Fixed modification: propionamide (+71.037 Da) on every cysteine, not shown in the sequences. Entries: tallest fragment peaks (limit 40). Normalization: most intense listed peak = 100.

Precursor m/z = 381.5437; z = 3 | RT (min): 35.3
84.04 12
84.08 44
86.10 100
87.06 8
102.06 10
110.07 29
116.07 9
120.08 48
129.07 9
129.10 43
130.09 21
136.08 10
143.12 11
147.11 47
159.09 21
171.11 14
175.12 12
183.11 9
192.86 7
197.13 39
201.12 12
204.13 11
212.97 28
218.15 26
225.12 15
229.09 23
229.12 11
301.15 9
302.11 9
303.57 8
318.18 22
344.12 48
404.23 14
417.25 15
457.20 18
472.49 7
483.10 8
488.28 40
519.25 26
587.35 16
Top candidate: NNDLVVAVNGK
Chance of being right: 99%
Mods: none
Monoisotopic mass: 1141.6091 Da
Intensity explained: 59%
Cleavages seen: 9 of 10
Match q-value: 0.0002
Organism: Bos taurus
Order not fixed by the main ion series: none
Annotated peaks:
84.04 12 unassigned
84.08 44 Imm-K-NH3
86.10 100 Imm-L/I
87.06 8 a1
102.06 10 unassigned
110.07 29 unassigned
116.07 9 unassigned
120.08 48 unassigned
129.07 9 unassigned
129.10 43 y1-H2O
130.09 21 y1-NH3
136.08 10 unassigned
143.12 11 int(VA-CO)
147.11 47 y1
159.09 21 unassigned
171.11 14 int(VA)
175.12 12 unassigned
183.11 9 unassigned
192.86 7 unassigned
197.13 39 unassigned
201.12 12 int(DL-CO)
204.13 11 y2
212.97 28 unassigned
218.15 26 unassigned
225.12 15 unassigned
229.09 23 b2
229.12 11 int(DL)
301.15 9 y3-NH3
302.11 9 unassigned
303.57 8 unassigned
318.18 22 y3
344.12 48 b3
404.23 14 unassigned
417.25 15 y4
457.20 18 b4
472.49 7 unassigned
483.10 8 unassigned
488.28 40 y5
519.25 26 unassigned
587.35 16 y6

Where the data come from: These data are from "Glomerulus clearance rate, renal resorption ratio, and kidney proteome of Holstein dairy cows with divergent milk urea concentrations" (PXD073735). The origin of the sample is Bos taurus. Sample conditions: strain: German Holstein; material: kidney cortex and medulla; medium: total mixed ration, 15% crude protein. Proteolytic enzyme: trypsin. Instrument of acquisition: Q Exactive HF.